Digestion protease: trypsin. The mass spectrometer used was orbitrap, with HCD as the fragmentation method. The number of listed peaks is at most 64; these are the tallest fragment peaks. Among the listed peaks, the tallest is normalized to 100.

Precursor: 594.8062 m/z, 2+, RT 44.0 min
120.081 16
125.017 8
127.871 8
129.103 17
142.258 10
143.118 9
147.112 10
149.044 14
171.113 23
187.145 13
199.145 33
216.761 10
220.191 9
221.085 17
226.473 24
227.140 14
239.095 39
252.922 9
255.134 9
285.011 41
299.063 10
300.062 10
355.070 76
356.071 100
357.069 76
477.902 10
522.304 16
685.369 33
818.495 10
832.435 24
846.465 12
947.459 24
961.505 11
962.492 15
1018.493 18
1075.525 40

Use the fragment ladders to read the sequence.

A neutral mass of 1187.598 Da follows from the precursor at m/z 594.8062 with charge 2+.

The y-ion series, read from the C-terminus, with a start of 19.018 (water plus a proton):
y? 522.304: +503.286 = an unresolved gap
y? 685.369: +163.065 = Y
y? 832.435: +147.066 = F
y? 947.459: +115.024 = D
y? 1018.493: +71.034 = A
y? 1075.525: +57.032 = G
MH+ - last y ion: 113.08 = L/I

The steps fix LGADFY[gap 503.286], where a mass stands for residues that they leave open. Any L could be I.

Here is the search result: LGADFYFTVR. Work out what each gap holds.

503.286: FTVR, 503.286 by calculation
Calculated mass 1187.598 Da; observed 1187.598 Da.

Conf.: confident, 99%
Peaks accounted for:
y4 522.304
y5 685.369
y6 832.435
y7 947.459
y8 1018.493
y9 1075.525
b2 171.113
a2 143.118
imm F 120.081